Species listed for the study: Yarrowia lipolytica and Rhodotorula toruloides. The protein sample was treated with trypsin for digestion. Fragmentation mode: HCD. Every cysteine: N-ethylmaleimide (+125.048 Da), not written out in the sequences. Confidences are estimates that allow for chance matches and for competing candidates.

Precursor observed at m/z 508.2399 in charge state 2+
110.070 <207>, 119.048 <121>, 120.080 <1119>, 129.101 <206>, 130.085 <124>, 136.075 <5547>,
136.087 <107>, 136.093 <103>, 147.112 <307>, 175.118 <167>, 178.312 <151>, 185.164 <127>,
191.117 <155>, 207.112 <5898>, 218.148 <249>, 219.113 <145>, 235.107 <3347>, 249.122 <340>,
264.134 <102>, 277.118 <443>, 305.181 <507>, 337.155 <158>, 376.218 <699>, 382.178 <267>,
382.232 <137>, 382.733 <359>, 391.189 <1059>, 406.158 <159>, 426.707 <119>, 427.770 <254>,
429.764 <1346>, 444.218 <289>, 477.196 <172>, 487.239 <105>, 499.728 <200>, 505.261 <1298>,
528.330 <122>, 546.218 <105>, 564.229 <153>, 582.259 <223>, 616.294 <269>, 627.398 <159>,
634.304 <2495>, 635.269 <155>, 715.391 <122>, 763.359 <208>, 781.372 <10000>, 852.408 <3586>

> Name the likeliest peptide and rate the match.
YAFEEASAK
Assignment confidence: 0.99

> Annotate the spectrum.
ion	m/z
y7	781.372
a2	207.112
imm. Y	136.075
y8	852.408
b2	235.107
y6	634.304
y5	505.261
imm. F	120.080
y7(2+)	391.189
y4	376.218
y3	305.181
internal FE	277.118
internal FE-CO	249.122
y1	147.112
y6-H2O	616.294
b3	382.178
y2	218.148
y7-H2O	763.359
y1-H2O	129.101
precursor-NH3(2+)	499.728
internal AFEE	477.196
internal FEE	406.158
internal AF-CO	191.117
internal AF	219.113
y1-NH3	130.085
y8(2+)	426.707

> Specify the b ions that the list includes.
b2 and b3.